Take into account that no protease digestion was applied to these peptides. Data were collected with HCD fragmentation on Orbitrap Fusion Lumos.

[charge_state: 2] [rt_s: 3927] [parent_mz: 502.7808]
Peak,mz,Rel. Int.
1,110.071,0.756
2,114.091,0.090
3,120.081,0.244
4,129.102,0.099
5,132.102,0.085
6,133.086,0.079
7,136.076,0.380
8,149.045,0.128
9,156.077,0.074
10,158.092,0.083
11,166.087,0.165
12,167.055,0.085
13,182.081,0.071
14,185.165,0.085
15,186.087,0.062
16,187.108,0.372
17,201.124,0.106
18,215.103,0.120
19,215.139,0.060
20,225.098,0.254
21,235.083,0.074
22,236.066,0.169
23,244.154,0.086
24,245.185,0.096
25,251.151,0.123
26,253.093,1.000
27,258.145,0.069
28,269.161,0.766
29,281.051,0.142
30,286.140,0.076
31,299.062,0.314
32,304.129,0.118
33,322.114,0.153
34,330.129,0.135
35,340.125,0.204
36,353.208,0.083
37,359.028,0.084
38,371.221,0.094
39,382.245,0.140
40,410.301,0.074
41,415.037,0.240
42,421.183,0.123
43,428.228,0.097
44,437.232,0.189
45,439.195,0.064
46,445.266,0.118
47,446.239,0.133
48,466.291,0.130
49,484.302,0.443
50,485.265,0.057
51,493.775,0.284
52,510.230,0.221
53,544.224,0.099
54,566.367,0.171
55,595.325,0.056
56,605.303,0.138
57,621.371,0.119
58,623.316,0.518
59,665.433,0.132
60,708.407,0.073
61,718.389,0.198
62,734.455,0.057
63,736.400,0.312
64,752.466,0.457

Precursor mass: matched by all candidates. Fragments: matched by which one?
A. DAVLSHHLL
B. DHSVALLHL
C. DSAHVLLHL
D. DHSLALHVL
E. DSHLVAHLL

B. b and y ions matched in the spectrum: 7 for A, 14 for B, 8 for C, 7 for D and 8 for E.

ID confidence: 99%
Explained peaks: 110.071 imm. H, 114.091 y1-H2O, 132.102 y1, 187.108 SV internal, 225.098 a2, 235.083 b2-H2O, 251.151 y2-H2O, 253.093 b2, 258.145 SVA internal, 269.161 y2, 322.114 b3-H2O, 340.125 b3, 382.245 y3, 421.183 b4-H2O, 428.228 b8-H2O^2, 437.232 b8^2, 439.195 b4, 445.266 y8^2, 493.775 prec-H2O^2, 510.230 b5, 566.367 y5, 605.303 b6-H2O, 623.316 b6, 665.433 y6, 708.407 a7, 718.389 b7-H2O, 734.455 y7-H2O, 736.400 b7, 752.466 y7